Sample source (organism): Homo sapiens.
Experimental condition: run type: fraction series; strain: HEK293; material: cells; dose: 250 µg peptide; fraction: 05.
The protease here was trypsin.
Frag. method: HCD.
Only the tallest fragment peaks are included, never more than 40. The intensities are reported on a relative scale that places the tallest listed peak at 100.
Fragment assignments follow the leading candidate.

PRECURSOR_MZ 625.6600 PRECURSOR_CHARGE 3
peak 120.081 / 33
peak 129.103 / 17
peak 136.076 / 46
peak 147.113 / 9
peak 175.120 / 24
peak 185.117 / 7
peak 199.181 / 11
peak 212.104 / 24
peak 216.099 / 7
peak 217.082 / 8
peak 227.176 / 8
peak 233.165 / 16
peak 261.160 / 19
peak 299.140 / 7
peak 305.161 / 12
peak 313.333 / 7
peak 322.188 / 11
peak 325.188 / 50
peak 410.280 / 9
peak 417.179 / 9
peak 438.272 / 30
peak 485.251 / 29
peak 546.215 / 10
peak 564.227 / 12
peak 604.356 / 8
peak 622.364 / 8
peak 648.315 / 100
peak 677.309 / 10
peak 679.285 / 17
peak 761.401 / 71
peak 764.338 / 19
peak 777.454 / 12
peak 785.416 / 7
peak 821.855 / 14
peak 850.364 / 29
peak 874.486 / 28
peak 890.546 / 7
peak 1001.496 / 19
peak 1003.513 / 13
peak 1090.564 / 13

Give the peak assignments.
175.120 is y1+, 322.188 is y2+, 485.251 is y3+, 648.315 is y4+, 761.401 is y5+, 874.486 is y6+, 1090.564 is y8+, 212.104 is b2+, 325.188 is b3+, 438.272 is b4+, 622.364 is b6+, 785.416 is b7+, 1001.496 is b9+, 305.161 is y2-NH3+, 410.280 is a4+, 199.181 is internal II-CO, 217.082 is internal SE, 227.176 is internal II, 120.081 is immonium F, 136.076 is immonium Y

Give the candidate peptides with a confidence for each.
* PNIIPSYSELIYYFR [0.99]